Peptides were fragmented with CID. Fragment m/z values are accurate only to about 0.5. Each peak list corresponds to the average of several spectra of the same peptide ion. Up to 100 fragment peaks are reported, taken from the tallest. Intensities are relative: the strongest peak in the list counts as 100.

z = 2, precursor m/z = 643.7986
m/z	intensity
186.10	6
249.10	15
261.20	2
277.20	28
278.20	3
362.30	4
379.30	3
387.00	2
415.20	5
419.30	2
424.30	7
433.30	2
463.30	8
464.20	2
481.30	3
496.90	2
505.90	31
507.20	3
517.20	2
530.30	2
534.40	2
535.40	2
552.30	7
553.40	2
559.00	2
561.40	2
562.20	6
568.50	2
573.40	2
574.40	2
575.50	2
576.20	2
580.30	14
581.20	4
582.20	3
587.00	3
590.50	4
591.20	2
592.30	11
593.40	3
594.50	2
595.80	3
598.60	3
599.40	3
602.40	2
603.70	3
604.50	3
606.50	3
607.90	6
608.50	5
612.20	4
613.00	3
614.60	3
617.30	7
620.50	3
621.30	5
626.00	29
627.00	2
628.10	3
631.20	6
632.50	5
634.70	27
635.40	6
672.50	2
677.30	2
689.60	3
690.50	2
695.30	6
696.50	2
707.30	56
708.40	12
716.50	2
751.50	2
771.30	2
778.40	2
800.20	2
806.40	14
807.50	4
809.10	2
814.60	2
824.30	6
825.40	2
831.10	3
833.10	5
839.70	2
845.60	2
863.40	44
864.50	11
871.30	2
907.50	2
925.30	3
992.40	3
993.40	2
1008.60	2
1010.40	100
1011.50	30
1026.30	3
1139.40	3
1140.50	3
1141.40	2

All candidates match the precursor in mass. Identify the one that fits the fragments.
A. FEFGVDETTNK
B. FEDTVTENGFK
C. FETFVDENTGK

A, that is, FEFGVDETTNK.

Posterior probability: 99%
Peak assignments:
- 261.20: y2+
- 362.30: y3+
- 463.30: y4+
- 592.30: y5+
- 707.30: y6+
- 806.40: y7+
- 863.40: y8+
- 1010.40: y9+
- 505.90: y9++
- 277.20: b2+
- 424.30: b3+
- 481.30: b4+
- 580.30: b5+
- 695.30: b6+
- 824.30: b7+
- 925.30: b8+
- 1140.50: b10+
- 992.40: y9-H2O+
- 562.20: b5-H2O+
- 677.30: b6-H2O+
- 249.10: a2+
- 552.30: a5+
- 634.70: p-H2O++
- 464.20: y4+ 13C
- 581.20: b5+ 13C
- 593.40: y5+ 13C
- 708.40: y6+ 13C
- 807.50: y7+ 13C
- 825.40: b7+ 13C
- 864.50: y8+ 13C
- 1011.50: y9+ 13C
- 1141.40: b10+ 13C